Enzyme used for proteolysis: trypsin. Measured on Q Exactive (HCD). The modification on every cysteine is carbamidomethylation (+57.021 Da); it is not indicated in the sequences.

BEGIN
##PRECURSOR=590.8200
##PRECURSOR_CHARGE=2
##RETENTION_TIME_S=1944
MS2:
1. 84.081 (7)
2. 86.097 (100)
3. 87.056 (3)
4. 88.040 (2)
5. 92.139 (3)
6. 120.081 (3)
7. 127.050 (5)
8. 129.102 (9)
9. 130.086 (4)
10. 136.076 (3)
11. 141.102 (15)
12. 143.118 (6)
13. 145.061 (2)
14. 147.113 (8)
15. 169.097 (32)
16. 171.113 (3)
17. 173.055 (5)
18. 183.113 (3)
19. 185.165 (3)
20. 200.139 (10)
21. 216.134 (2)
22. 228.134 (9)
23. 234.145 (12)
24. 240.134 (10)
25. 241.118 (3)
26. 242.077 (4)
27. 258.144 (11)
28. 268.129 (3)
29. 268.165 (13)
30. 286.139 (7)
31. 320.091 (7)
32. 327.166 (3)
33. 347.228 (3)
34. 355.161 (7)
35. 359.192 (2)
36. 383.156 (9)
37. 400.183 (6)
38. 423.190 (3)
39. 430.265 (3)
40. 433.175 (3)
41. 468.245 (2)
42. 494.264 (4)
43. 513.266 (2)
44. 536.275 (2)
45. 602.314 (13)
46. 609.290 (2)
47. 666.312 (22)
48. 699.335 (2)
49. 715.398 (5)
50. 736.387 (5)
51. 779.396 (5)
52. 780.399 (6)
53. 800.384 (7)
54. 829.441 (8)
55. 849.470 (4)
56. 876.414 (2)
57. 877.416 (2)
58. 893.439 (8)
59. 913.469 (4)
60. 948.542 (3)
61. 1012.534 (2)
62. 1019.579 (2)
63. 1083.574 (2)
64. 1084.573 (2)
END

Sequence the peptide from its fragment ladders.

The 2+ precursor ion, m/z 590.8200, has neutral mass 1179.625 Da.

y ladder, read from the C-terminal end, beginning with water plus a proton (19.018):
y1 147.113: +128.095 = K
y3 423.190: +276.077 = a mass that would fit E + M(+15.99)
y4 536.275: +113.085 = L/I
y5 699.335: +163.060 = Y
y6 800.384: +101.049 = T
y7 913.469: +113.085 = L/I
y8 1012.534: +99.065 = V
y9 1083.574: +71.040 = A
The whole peptide (MH+) lies 97.06 above the last y ion, matching P

b fragments, read from the N-terminus, starting with one proton (1.007):
b2 169.097: +168.090 = a mass that would fit A + P
b3 268.165: +99.068 = V

Reading, N- to C-terminus: PAVLTYL[gap 276.077]K (unresolved stretches are given as masses). I and L are not distinguished.

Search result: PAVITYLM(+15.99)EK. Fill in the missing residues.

- M(+15.99)E: calculated 276.078, observed 276.077
Whole peptide: calculated 1179.621 Da, measured 1179.625.

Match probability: 99%
Marked peaks:
- 84.081: imm K-NH3
- 86.097: imm L/I
- 129.102: y1-H2O+
- 130.086: y1-NH3+
- 136.076: imm Y
- 141.102: a2+
- 143.118: int AV-CO
- 147.113: y1+
- 169.097: b2+
- 171.113: int AV
- 258.144: y2-H2O+
- 268.165: b3+
- 359.192: y3-CH4SO+
- 423.190: y3+
- 536.275: y4+
- 699.335: y5+
- 736.387: y6-CH4SO+
- 800.384: y6+
- 849.470: y7-CH4SO+
- 913.469: y7+
- 948.542: y8-CH4SO+
- 1012.534: y8+
- 1019.579: y9-CH4SO+
- 1083.574: y9+
- 1084.573: y9+ 13C